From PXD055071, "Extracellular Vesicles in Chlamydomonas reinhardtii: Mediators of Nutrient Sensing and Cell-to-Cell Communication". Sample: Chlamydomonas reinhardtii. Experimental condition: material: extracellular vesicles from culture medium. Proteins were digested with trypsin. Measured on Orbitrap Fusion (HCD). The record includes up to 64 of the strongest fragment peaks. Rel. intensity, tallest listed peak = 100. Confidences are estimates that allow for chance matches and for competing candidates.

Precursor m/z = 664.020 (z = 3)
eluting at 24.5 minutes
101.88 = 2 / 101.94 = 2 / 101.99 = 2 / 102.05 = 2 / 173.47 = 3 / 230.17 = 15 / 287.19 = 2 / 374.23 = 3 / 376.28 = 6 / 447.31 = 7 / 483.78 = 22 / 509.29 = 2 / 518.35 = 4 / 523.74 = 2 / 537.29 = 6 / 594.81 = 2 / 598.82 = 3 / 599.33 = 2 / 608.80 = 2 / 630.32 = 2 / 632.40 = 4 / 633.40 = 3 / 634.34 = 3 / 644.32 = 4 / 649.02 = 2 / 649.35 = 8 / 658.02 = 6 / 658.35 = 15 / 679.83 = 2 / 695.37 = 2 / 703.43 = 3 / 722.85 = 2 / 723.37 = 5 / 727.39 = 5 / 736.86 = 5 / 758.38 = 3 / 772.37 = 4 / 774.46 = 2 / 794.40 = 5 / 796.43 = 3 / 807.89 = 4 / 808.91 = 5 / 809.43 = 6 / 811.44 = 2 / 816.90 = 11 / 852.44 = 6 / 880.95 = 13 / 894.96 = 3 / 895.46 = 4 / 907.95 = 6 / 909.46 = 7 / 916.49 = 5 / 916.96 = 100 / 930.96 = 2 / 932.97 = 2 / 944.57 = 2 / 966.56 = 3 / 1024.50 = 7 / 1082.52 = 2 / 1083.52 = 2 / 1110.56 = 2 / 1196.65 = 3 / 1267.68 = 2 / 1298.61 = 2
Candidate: not identified